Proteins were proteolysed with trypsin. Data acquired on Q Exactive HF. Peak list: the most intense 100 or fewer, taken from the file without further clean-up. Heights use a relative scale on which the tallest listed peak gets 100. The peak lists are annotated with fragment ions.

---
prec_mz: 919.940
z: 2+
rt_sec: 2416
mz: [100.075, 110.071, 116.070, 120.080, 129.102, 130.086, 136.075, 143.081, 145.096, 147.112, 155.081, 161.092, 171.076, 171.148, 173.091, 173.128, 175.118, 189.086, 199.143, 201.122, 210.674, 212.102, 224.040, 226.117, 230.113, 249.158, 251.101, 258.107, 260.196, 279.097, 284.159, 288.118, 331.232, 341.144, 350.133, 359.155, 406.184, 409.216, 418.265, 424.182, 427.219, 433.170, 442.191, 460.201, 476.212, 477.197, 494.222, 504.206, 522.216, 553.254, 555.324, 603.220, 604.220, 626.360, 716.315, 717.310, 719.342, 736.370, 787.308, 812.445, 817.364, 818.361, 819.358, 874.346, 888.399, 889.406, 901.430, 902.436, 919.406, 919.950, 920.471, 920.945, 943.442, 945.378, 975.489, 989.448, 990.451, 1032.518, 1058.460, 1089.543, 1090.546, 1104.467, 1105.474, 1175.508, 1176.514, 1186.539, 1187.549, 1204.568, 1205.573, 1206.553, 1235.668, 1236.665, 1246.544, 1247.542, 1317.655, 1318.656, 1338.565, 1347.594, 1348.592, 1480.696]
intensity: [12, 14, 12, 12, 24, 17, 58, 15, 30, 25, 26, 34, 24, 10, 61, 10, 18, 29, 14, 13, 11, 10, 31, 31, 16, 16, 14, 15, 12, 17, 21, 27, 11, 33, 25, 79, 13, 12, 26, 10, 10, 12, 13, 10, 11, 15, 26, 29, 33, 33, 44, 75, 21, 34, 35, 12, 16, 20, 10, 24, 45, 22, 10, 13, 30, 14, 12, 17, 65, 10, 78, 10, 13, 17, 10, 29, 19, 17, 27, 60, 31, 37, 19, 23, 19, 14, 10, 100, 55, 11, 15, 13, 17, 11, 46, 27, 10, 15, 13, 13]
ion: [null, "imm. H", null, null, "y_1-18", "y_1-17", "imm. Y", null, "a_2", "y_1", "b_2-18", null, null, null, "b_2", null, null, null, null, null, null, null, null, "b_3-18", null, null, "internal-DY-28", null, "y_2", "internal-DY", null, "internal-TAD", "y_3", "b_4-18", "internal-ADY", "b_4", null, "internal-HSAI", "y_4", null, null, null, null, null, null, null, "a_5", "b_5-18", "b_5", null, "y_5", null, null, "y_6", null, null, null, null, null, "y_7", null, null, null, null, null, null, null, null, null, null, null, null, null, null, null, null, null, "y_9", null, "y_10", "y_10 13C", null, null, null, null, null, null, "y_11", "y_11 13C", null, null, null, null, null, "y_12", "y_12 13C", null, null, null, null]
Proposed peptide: ATADYIDGGYWAHSAIK
Confidence: confident, 99%
Elemental formula: C84H119N21O26; Monoisotopic mass: 1837.8635 Da; Bond coverage: 13 of 16; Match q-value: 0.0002; Order not shown by the fragments: A1-T2, A3-D4, G9-Y10